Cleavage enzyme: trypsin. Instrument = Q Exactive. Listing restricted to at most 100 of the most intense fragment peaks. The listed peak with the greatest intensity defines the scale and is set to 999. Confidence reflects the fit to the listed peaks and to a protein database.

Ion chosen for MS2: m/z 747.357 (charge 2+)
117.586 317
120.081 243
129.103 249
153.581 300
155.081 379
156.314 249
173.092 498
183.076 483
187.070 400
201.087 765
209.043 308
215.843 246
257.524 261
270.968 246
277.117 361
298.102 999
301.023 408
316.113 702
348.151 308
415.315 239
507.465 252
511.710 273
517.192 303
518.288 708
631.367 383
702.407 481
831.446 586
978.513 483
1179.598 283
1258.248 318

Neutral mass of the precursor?
M = (m/z − 1.00728) × 2 = 1492.699 Da.

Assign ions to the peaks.
518.288 y5; 631.367 y6 +I; 702.407 y7 +A; 831.446 y8 +E; 978.513 y9 +F; 201.087 b2 +EA; 316.113 b3 +D; 129.103 y1-H2O; 183.076 b2-H2O; 298.102 b3-H2O; 173.092 a2; 187.070 AD internal; 277.117 EF internal; 348.151 AEF internal; 120.081 immonium F

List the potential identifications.
1) EADAEFEAITQAAK (prob. 0.99)

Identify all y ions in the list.
y5, y6, y7, y8 and y9.

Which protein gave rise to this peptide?
Pyridoxine 5'-phosphate synthase (pdxJ, A0A0K2GIY9), residues 165 to 178.

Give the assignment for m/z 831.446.
m/z 831.446 is y8: the last 8 residues (EAITQAAK), charge 1+.

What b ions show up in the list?
b2 and b3.